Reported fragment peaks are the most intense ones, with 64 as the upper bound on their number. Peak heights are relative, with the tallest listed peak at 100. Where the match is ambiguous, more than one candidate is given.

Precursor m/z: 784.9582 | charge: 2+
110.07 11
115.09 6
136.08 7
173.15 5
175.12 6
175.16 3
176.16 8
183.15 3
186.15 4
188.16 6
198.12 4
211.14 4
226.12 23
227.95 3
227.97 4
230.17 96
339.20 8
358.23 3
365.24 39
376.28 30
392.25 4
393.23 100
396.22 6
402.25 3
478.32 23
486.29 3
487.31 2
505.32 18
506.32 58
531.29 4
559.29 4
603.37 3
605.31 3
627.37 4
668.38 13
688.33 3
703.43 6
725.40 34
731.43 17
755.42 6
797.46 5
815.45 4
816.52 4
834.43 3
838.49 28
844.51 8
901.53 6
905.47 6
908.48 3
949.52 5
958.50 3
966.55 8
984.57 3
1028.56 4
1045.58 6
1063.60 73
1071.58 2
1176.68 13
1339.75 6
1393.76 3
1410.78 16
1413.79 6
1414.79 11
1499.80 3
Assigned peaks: 393.23 (b1), 230.17 (whole tag), 1063.60 (y7), 506.32 (b2), 365.24 (a1), 725.40 (y4), 376.28 (y1), 838.49 (y5), 226.12 (PQ internal), 478.32 (a2), 505.32 (y2), 731.43 (b4), 668.38 (y3), 1176.68 (y8), 966.55 (y6), 844.51 (b5), 339.20 (LPQ internal), 136.08 (immonium Y), 901.53 (b6), 1045.58 (y7-H2O), 396.22 (PQLG internal), 703.43 (a4), 949.52 (y6-NH3), 816.52 (a5), 198.12 (PQ-CO internal), 211.14 (LP internal), 559.29 (PQLGY internal), 688.33 (PQLGYE internal), 183.15 (LP-CO internal), 603.37 (b3), 487.31 (y2-H2O)
Top candidate: (tmt)-YLPQLGYEK(tmt)
P(correct): 99%
Could also be: none in contention
Modified residues: a TMT 6/10/11-plex tag on the N-terminus and a TMT 6/10/11-plex tag on K9 | Matched intensity: 80% | Bonds covered: 8 of 8 | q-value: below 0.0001 | From protein: Tyrosine--tRNA ligase (TyrRS, Q9VV60) | Location: 197-205 | Organism: Drosophila melanogaster | Measured neutral mass: 1567.902 Da | Residues whose order the peaks leave open: none

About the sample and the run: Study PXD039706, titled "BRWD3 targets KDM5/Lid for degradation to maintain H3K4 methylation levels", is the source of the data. The sample material stems from Drosophila melanogaster. Sample details: material: embryos; time: 18-24 h after egg laying; extract: anti-HA immunoprecipitation; mixed conditions: BRWD3-HA IP and Oregon-R control IP, 3 replicates each. Proteins were cut into peptides with trypsin. For these measurements the instrument was Orbitrap Fusion and fragmentation was done by HCD.